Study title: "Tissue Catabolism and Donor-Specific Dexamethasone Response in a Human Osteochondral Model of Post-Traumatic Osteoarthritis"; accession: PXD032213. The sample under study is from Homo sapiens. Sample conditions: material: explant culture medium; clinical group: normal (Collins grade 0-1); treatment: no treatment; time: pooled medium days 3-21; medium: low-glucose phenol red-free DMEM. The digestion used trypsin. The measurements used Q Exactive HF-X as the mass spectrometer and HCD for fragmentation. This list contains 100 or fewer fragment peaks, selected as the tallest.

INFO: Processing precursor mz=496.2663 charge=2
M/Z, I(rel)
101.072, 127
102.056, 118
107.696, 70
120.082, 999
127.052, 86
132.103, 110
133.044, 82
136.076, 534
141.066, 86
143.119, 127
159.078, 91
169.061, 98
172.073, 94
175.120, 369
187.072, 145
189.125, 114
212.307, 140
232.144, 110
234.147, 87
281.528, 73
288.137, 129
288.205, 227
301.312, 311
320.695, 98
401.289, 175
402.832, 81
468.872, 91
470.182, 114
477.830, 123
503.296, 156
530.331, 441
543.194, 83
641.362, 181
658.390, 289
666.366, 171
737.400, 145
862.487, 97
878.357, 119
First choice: EGFQELLR
ID confidence: secure, 99%
Calculated mass: 990.5134 Da
Cleavages seen: 7 of 7
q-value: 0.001
Residues whose order the peaks leave open: none
Marked peaks: 175.12: y1 +R; 288.21: y2 +L; 401.29: y3 +L; 530.33: y4 +E; 658.39: y5 +Q; 862.49: y7 +GF; 187.07: b2 +EG; 641.36: y5-NH3; 320.70: y5-H2O(2+); 169.06: b2-H2O; 102.06: a1; 159.08: a2; 101.07: imm. Q; 120.08: imm. F